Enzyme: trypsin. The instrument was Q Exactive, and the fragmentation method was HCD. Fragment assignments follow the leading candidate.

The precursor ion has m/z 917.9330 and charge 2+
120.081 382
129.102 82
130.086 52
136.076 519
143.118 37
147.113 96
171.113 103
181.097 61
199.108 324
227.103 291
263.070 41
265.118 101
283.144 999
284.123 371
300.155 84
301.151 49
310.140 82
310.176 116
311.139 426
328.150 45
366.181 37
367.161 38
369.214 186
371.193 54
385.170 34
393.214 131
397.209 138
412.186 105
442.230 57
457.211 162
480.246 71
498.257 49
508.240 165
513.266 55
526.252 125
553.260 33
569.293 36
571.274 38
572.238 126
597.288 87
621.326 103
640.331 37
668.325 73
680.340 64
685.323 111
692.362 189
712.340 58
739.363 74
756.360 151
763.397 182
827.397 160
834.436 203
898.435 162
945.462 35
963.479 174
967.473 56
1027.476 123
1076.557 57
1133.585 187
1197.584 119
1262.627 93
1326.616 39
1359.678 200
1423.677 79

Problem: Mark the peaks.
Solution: 147.11 y1 +K, 310.18 y2 +Y, 457.21 y3 +M[Oxidation], 572.24 y4 +D, 685.32 y5 +L, 756.36 y6 +A, 827.40 y7 +A, 898.44 y8 +A, 1027.48 y9 +E, 1197.58 y11 +GL, 1326.62 y12 +E, 1423.68 y13 +P, 712.34 y13++, 311.14 b2 +FY, 412.19 b3 +T, 129.10 y1-H2O, 130.09 y1-NH3, 393.21 y3-CH4SO, 508.24 y4-CH4SO, 621.33 y5-CH4SO, 692.36 y6-CH4SO, 763.40 y7-CH4SO, 834.44 y8-CH4SO, 963.48 y9-CH4SO, 1076.56 y10-CH4SO, 1133.59 y11-CH4SO, 1262.63 y12-CH4SO, 1359.68 y13-CH4SO, 680.34 y13-CH4SO++, 283.14 a2, 143.12 internal GL-CO, 171.11 internal GL, 181.10 internal TP-H2O, 199.11 internal TP, 227.10 internal PE, 263.07 internal DM[Oxidation], 265.12 internal YT, 284.12 internal PEG, 300.16 internal EGL, 310.14 internal TPE-H2O, 328.15 internal TPE, 371.19 internal GLEA, 385.17 internal TPEG, 397.21 internal PEGL, 526.25 internal PEGLE, 597.29 internal PEGLEA, 120.08 immonium F, 136.08 immonium Y

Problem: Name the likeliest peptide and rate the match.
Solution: FYTPEGLEAAALDM[Oxidation]YK, probability 99%

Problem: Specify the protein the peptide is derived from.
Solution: Outer membrane hemin-binding protein A (TDE_2056, Q73L10), residues 73 to 88.

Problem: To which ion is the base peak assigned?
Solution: The annotation at m/z 283.144 is a2, which stands for the first 2 residues (FY), charge 1+, minus CO.

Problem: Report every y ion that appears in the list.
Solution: y1, y2, y3, y4, y5, y6, y7, y8, y9, y11, y12 and y13.